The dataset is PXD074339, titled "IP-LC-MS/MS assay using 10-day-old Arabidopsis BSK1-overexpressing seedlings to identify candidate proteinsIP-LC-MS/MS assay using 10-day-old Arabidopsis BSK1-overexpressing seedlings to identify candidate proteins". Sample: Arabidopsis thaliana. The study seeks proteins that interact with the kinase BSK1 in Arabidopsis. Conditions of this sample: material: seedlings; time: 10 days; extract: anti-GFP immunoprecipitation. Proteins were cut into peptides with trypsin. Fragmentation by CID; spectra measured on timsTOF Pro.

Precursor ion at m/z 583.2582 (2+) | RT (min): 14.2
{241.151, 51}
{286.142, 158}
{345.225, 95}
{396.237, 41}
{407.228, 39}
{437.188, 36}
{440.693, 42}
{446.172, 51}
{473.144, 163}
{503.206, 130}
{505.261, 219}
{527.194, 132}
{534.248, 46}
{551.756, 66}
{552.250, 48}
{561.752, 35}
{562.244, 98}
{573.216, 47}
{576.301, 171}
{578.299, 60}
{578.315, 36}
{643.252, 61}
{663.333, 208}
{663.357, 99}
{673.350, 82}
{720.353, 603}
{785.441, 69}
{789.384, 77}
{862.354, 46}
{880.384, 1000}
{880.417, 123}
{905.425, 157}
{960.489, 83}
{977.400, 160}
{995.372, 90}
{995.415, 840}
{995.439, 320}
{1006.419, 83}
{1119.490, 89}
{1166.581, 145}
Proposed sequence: [Carbamidomethyl]-IDC[Carbamidomethyl]GSAC[Carbamidomethyl]VAR 85%
Modified residues: carbamidomethylation on the N-terminus, carbamidomethylation on C3 and carbamidomethylation on C7 | Matched intensity: 61% | Backbone bonds with an ion: 7 of 9 | Precursor neutral mass: 1164.502 Da | Residues whose order the peaks leave open: V8-R10
Annotation: 286.142 [b2], 345.225 [y3], 440.693 [y8++], 446.172 [b3], 503.206 [b4], 505.261 [y4], 576.301 [y5], 643.252 [b6-H2O], 663.333 [y6], 720.353 [y7], 880.384 [y8], 977.400 [y9-H2O], 995.415 [y9]